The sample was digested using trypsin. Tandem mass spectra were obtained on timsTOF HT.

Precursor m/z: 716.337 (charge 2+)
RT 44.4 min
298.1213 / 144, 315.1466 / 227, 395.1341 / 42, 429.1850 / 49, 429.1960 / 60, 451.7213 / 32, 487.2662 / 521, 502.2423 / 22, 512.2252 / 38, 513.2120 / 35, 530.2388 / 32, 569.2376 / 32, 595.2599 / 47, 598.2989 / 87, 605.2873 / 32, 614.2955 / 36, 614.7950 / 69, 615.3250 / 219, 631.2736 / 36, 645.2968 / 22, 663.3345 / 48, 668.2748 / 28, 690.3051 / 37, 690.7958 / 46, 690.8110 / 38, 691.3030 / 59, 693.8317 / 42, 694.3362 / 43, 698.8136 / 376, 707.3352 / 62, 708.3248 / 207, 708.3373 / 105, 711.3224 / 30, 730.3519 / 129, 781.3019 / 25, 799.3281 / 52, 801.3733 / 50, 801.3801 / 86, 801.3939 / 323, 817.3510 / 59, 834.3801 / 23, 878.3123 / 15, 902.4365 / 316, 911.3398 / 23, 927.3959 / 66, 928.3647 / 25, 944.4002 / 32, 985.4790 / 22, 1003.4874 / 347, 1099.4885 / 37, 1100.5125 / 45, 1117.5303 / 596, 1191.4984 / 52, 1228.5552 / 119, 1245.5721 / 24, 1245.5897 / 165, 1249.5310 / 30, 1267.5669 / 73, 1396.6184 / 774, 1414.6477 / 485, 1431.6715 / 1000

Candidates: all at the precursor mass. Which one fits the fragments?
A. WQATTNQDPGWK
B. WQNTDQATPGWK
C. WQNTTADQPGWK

Choice C, WQNTTADQPGWK. b and y ions matched to peaks: 6 for A, 11 for B and 16 for C.

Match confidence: secure
Peak labels: p at 1431.6715 | y10 at 1117.5303 | y4 at 487.2662 | y9 at 1003.4874 | y7 at 801.3939 | y8 at 902.4365 | b2 at 315.1466 | y5 at 615.3250 | y11 at 1245.5897 | b2-NH3 at 298.1213 | y6 at 730.3519 | y11-NH3 at 1228.5552 | y5-NH3 at 598.2989 | b11-H2O at 1267.5669 | y11-NH3++ at 614.7950 | b8-H2O at 927.3959 | p-H2O++ at 707.3352 | b7 at 817.3510 | b7-H2O at 799.3281 | b3 at 429.1850 | y10-NH3 at 1100.5125 | b4-H2O at 512.2252 | b10 at 1099.4885 | y11-H2O++ at 614.2955 | b5 at 631.2736 | b4-NH3 at 513.2120 | b4 at 530.2388 | y8++ at 451.7213 | b8-NH3 at 928.3647 | y9++ at 502.2423 | y9-H2O at 985.4790